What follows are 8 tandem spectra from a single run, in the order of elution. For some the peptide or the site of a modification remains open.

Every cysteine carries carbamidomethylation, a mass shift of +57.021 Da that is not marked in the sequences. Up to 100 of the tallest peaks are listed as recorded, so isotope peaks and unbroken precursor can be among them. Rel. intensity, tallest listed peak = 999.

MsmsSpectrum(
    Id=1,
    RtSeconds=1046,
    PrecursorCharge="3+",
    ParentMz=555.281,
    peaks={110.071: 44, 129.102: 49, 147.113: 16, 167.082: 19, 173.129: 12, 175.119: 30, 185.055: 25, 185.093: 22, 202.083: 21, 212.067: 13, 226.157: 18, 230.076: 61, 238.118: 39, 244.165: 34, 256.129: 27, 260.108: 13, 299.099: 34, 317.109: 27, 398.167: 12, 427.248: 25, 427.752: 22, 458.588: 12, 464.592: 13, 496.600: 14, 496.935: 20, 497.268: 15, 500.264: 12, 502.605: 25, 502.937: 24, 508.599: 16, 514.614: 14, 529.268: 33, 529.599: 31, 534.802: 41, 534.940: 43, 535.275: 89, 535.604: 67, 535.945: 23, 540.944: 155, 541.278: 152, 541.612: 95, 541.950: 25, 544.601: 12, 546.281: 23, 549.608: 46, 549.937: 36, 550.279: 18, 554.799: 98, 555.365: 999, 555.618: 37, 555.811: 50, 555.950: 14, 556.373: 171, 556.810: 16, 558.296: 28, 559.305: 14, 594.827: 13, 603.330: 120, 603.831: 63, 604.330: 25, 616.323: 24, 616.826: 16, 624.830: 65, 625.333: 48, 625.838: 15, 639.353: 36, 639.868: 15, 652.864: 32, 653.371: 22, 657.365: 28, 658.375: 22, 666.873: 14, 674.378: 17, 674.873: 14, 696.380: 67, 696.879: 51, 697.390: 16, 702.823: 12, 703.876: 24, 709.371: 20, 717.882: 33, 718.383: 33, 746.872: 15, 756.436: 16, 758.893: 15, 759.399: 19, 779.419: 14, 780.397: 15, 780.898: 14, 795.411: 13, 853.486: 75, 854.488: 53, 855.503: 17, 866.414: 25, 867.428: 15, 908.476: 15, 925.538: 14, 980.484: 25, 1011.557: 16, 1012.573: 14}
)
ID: DNSVHWERPQK(carb)PK
Probability: 0.80
Fragment ions:
110.071 → immonium H
129.102 → y1-H2O
147.113 → y1
202.083 → a2
212.067 → b2-H2O
226.157 → y2-H2O
230.076 → b2
244.165 → y2
299.099 → b3-H2O
317.109 → b3
398.167 → b4-H2O
549.608 → p-NH3+++
549.937 → p-NH3+++ M+1
616.323 → y9-NH3++
616.826 → y9-NH3++ M+1
624.830 → y9++
625.333 → y9++ M+1
625.838 → y9++ M+2
674.378 → y10++
674.873 → y10++ M+1
709.371 → y11-NH3++
717.882 → y11++
718.383 → y11++ M+1
925.538 → y7

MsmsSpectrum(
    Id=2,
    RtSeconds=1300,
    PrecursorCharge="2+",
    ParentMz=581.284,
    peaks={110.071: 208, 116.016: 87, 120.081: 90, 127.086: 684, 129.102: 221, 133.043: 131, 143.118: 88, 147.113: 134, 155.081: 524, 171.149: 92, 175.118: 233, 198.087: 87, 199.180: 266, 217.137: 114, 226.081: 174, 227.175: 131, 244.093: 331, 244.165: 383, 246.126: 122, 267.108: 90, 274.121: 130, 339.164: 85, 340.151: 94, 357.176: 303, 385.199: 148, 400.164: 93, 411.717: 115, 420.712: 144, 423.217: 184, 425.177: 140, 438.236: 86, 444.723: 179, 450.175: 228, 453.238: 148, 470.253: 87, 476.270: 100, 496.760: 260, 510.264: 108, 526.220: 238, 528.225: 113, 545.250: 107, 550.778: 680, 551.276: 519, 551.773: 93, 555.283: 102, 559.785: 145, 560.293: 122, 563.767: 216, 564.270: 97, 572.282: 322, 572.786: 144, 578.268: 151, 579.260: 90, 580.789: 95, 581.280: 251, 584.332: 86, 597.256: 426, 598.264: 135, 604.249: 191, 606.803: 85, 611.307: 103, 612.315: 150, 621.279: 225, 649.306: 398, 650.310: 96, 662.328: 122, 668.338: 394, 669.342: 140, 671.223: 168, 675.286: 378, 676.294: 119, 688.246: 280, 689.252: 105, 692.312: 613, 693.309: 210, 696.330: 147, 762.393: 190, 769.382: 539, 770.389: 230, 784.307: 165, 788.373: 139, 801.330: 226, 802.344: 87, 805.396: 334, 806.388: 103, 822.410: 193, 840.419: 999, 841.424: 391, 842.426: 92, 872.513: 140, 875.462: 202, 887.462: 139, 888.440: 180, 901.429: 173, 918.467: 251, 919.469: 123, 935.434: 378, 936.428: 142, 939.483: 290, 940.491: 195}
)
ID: QDLLAK(carb)CDR
Probability: 0.90
Fragment ions:
133.043 → immonium C(cam)
175.118 → y1
226.081 → b2-H2O
244.093 → b2
339.164 → b3-H2O
340.151 → b3-NH3
357.176 → b3
450.175 → y3
453.238 → b4-NH3
572.282 → p-H2O++
572.786 → p-H2O++ M+1
604.249 → y4-NH3
621.279 → y4
675.286 → y5-NH3
676.294 → y5-NH3 M+1
692.312 → y5
693.309 → y5 M+1
788.373 → y6-NH3
805.396 → y6

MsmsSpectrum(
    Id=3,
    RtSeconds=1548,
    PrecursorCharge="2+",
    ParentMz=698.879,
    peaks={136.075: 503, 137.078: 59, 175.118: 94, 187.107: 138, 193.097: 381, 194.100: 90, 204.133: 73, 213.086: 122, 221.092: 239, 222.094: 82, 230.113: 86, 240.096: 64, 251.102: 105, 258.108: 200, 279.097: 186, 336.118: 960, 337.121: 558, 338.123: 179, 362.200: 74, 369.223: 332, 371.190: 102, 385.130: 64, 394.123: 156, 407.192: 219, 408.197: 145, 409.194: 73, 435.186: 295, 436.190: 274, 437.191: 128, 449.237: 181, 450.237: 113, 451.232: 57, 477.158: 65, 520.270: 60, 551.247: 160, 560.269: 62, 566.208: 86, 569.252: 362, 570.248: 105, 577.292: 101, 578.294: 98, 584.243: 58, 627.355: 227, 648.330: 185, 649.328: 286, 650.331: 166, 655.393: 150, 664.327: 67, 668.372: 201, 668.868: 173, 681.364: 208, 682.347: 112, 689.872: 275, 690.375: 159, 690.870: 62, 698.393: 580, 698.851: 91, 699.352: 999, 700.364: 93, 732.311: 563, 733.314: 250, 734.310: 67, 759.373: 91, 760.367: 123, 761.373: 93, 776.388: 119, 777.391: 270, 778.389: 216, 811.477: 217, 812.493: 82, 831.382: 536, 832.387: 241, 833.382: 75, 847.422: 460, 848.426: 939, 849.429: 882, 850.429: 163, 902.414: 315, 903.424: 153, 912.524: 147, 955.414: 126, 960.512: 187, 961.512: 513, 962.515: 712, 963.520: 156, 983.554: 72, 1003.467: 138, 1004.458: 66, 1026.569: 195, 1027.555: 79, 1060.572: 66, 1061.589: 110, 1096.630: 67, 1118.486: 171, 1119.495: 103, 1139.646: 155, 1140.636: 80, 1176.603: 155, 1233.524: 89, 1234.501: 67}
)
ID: QELNTIASK(carb)PPR
Probability: 0.90
Fragment ions:
175.118 → y1
230.113 → a2
240.096 → b2-H2O
258.108 → b2
369.223 → y3
371.190 → b3
569.252 → b5-NH3
627.355 → y5
689.872 → p-H2O++
690.375 → p-H2O++ M+1
811.477 → y7
912.524 → y8
1026.569 → y9
1139.646 → y10

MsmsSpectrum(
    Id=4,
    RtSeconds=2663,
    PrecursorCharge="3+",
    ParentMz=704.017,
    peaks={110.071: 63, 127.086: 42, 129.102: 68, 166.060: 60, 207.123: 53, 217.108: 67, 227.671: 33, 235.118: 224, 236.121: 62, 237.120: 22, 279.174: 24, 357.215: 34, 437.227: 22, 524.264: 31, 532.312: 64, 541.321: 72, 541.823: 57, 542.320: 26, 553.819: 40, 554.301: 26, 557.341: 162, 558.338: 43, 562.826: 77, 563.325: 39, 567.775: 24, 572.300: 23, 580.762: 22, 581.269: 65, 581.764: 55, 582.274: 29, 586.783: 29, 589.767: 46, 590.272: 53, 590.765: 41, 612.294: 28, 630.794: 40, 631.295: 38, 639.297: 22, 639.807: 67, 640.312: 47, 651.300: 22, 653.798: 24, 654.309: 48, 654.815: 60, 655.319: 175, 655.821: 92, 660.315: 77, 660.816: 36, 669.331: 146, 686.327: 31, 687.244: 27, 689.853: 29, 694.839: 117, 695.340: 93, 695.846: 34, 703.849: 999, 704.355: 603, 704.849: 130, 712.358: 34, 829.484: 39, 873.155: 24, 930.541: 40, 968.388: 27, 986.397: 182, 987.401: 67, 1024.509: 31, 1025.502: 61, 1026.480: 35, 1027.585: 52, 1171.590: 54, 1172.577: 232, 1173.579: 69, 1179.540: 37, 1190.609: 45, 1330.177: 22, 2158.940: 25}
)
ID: WLHSMTDDPPTTK(carb)PLTAR
Probability: 0.40
Fragment ions:
110.071 → immonium H
279.174 → y5++
437.227 → b3
524.264 → b4
553.819 → y10-H2O++
554.301 → y10-NH3++
557.341 → y5
562.826 → y10++
563.325 → y10++ M+1
669.331 → y12-NH3++
829.484 → y7
930.541 → y8
968.388 → b8-H2O
986.397 → b8
987.401 → b8 M+1
1027.585 → y9

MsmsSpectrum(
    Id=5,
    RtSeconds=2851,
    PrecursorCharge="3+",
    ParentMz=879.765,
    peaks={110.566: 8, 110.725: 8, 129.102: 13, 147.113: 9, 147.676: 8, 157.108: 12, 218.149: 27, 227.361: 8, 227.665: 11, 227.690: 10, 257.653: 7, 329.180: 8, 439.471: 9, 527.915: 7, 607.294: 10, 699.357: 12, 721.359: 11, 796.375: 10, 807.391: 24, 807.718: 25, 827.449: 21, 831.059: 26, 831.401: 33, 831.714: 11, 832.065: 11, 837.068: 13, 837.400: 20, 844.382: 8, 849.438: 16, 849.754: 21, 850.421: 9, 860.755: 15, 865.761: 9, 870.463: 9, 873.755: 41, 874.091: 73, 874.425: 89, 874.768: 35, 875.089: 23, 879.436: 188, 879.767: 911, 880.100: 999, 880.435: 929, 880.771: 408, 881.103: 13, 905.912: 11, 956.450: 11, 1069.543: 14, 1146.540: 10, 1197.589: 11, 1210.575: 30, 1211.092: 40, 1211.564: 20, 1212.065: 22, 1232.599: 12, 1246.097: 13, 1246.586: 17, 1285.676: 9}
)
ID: RPACTLKPECVQQLLVCSQEAK, carrying a sodium ion in place of a proton (+21.982 Da) at an undetermined site
Probability: 0.40
Fragment ions:
129.102 → y1-H2O
147.113 → y1
218.149 → y2
607.294 → b10++
699.357 → b6
827.449 → b7
873.755 → p-H2O+++
874.091 → p-NH3+++
874.425 → p-NH3+++ M+1
879.767 → p+++
880.100 → p+++ M+1
880.435 → p+++ M+2
880.771 → p+++ M+3
905.912 → y15++
956.450 → y8
1069.543 → y9
1197.589 → y10
1210.575 → b20++
1232.599 → y21-NH3++
1246.097 → b21++

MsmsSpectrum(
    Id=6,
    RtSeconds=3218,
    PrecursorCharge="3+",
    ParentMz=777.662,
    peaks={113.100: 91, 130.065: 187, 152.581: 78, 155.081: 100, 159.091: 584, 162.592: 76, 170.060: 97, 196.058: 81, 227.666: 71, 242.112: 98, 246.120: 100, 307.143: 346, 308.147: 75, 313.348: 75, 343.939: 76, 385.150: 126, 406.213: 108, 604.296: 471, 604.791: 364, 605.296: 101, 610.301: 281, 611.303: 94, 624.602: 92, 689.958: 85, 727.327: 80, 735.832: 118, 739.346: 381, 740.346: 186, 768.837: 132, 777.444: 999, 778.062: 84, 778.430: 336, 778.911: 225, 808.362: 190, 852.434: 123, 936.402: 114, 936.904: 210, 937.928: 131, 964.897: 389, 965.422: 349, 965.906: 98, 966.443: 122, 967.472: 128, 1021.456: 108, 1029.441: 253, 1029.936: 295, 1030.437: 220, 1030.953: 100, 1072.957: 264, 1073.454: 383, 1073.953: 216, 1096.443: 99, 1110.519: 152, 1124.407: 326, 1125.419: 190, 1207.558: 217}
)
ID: no peptide assigned

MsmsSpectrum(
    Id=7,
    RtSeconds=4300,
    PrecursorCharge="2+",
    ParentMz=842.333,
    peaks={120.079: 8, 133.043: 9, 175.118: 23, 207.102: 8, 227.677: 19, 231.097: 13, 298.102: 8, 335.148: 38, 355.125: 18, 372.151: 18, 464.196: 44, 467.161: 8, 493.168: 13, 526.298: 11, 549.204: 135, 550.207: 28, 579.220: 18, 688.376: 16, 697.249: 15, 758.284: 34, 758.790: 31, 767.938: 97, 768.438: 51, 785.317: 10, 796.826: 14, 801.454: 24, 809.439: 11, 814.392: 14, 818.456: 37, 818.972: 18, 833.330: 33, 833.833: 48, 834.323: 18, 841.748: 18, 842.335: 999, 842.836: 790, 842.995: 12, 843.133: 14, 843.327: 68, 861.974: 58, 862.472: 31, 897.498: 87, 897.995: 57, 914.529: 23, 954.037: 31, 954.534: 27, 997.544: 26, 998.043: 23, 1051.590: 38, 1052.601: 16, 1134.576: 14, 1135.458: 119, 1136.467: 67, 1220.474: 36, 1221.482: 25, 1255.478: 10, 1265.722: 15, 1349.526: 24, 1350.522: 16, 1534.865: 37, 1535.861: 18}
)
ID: APGWDPLCWDECR with a sodium ion in place of a proton (+21.982 Da) (unlocalised)
Probability: 0.90
Fragment ions:
133.043 → immonium C(cam)
175.118 → y1
335.148 → y2
464.196 → y3
549.204 → b5
550.207 → b5 M+1
579.220 → y4
758.284 → y11++
758.790 → y11++ M+1
833.330 → p-H2O++
833.833 → p-H2O++ M+1
842.335 → p++
842.836 → p++ M+1
1135.458 → y8
1136.467 → y8 M+1
1220.474 → b10
1221.482 → b10 M+1
1349.526 → b11
1350.522 → b11 M+1

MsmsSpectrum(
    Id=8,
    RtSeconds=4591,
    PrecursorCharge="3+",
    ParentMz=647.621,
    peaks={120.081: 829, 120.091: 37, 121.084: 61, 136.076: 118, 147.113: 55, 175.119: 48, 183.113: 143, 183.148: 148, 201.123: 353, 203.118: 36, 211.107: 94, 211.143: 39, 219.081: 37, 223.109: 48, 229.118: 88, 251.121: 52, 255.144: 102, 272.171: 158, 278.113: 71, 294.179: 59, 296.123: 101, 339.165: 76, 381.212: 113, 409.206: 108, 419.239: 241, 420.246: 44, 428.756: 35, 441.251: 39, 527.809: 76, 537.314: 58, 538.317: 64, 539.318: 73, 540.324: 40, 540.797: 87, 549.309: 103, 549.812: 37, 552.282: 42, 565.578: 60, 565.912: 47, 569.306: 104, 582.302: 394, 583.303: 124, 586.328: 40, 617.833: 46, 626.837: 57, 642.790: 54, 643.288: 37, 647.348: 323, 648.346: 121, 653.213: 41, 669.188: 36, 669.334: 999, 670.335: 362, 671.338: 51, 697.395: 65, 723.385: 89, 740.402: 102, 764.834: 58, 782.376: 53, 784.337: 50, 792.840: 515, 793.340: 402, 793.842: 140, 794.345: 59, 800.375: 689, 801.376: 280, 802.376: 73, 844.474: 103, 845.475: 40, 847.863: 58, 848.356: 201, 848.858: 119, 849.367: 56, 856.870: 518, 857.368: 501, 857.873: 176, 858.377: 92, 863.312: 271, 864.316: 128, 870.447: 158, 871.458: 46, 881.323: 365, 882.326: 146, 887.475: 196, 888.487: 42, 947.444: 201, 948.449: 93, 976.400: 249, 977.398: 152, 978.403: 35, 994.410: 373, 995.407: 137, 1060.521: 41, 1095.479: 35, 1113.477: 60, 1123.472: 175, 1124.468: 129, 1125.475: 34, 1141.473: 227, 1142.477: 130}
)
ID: EVQGNESDLFMSYFPR + a sodium ion in place of a proton (+21.982 Da) (site open)
Probability: 0.90
Fragment ions:
120.081 → immonium F
121.084 → immonium F M+1
136.076 → immonium Y
175.119 → y1
201.123 → a2
211.107 → b2-H2O
219.081 → internal MS
229.118 → b2
255.144 → y2-NH3
272.171 → y2
339.165 → b3-H2O
419.239 → y3
420.246 → y3 M+1
582.302 → y4
583.303 → y4 M+1
642.790 → y10++
643.288 → y10++ M+1
669.334 → y5
670.335 → y5 M+1
671.338 → y5 M+2
792.840 → y13++
793.340 → y13++ M+1
793.842 → y13++ M+2
794.345 → y13++ M+3
800.375 → y6
801.376 → y6 M+1
802.376 → y6 M+2
847.863 → y14-H2O++
848.356 → y14-NH3++
848.858 → y14-NH3++ M+1
849.367 → y14-NH3++ M+2
856.870 → y14++
857.368 → y14++ M+1
857.873 → y14++ M+2
858.377 → y14++ M+3
863.312 → b8-H2O
864.316 → b8-H2O M+1
881.323 → b8
882.326 → b8 M+1
947.444 → y7
948.449 → y7 M+1
976.400 → b9-H2O
977.398 → b9-H2O M+1
978.403 → b9-H2O M+2
994.410 → b9
995.407 → b9 M+1
1060.521 → y8
1113.477 → a10
1123.472 → b10-H2O
1124.468 → b10-H2O M+1
1125.475 → b10-H2O M+2
1141.473 → b10
1142.477 → b10 M+1

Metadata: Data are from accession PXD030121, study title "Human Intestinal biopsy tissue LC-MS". Species: Homo sapiens. Experimental condition: material: colon biopsy tissue; clinical group: severe ulcerative colitis; treatment: none (no infliximab history). Enzymatic digestion was performed using trypsin. Fragmentation was carried out by HCD, with Orbitrap Exploris 480 as the instrument.